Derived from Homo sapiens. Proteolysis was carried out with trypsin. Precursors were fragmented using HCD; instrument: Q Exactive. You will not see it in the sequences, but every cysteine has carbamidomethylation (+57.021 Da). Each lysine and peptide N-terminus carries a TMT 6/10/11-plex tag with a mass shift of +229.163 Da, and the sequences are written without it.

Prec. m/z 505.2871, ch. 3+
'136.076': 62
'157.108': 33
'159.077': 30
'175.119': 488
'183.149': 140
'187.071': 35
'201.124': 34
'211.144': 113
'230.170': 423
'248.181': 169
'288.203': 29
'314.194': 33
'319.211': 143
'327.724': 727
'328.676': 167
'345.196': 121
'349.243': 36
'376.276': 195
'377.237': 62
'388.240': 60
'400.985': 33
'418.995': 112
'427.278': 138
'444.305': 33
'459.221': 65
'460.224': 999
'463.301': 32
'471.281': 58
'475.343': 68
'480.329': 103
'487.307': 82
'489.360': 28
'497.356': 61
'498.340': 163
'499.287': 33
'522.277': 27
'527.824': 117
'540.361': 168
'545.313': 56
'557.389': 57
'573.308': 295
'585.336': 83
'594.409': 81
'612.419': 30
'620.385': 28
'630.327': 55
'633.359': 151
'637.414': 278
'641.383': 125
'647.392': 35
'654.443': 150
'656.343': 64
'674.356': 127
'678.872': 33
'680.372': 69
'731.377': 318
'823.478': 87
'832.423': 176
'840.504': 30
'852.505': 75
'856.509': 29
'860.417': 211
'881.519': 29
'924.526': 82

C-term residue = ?
Arginine (R)

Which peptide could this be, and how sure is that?
1) DDITGEPLIRR (prob. 99%)

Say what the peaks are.
  175.119 y1
  444.305 y3
  557.389 y4
  654.443 y5
  327.724 y5++
  840.504 y7
  471.281 y8++
  527.824 y9++
  585.336 y10++
  345.196 b1
  460.224 b2
  573.308 b3
  674.356 b4
  731.377 b5
  860.417 b6
  157.108 y1-H2O
  314.194 y2-NH3
  427.278 y3-NH3
  540.361 y4-NH3
  637.414 y5-NH3
  319.211 y5-NH3++
  823.478 y7-NH3
  924.526 y8-NH3
  656.343 b4-H2O
  545.313 a3
  832.423 a6
  499.287 prec-H2O+++
  159.077 int TG
  183.149 int PL-CO
  187.071 int GE
  211.144 int PL
  480.329 int PLIR
  230.170 whole tag

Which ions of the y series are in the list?
y1, y3, y4, y5, y7, y8, y9 and y10.

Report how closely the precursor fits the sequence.
Compared with the calculated m/z (505.2894), the error amounts to -4.5 ppm.